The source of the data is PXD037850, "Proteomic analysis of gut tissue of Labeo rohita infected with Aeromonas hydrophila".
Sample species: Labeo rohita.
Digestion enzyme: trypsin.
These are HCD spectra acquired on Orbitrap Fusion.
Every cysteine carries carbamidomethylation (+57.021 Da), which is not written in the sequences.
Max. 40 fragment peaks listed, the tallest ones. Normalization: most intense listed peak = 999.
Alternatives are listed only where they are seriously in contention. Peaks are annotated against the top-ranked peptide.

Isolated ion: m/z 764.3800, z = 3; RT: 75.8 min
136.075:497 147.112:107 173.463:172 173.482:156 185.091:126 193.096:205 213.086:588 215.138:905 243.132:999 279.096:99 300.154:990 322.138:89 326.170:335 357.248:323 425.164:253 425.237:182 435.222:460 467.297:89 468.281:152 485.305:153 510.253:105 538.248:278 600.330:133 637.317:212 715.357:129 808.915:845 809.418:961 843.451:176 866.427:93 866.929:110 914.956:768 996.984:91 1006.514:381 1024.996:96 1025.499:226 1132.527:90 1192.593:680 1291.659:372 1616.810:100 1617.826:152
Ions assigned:
y1+ +K 147.112
y3+ +PI 357.248
y4+ +Q 485.305
y5+ +D 600.330
y6+ +D 715.357
y7+ +K 843.451
y8+ +Y 1006.514
y9+ +W 1192.593
y10+ +V 1291.659
y13+ +PDI 1616.810
y13++ 808.915
y14++ +D 866.427
y15++ +P 914.956
y17++ +GY 1024.996
b2+ +IE 243.132
b3+ +G 300.154
y4-H2O+ 467.297
y4-NH3+ 468.281
a2+ 215.138
int. PD-CO 185.091
int. PD 213.086
int. PDI 326.170
int. PDPD 425.164
int. PDIV 425.237
int. PDPDI 538.248
int. PDPDIV 637.317
imm Y 136.075
y13++ isotope 809.418
y14++ isotope 866.929
y17++ isotope 1025.499
y13+ isotope 1617.826
Peptide matches:
#1 IEGYPDPDIVWYKDDQPIK, probability 0.80
#2 another sequence or form, probability 0.20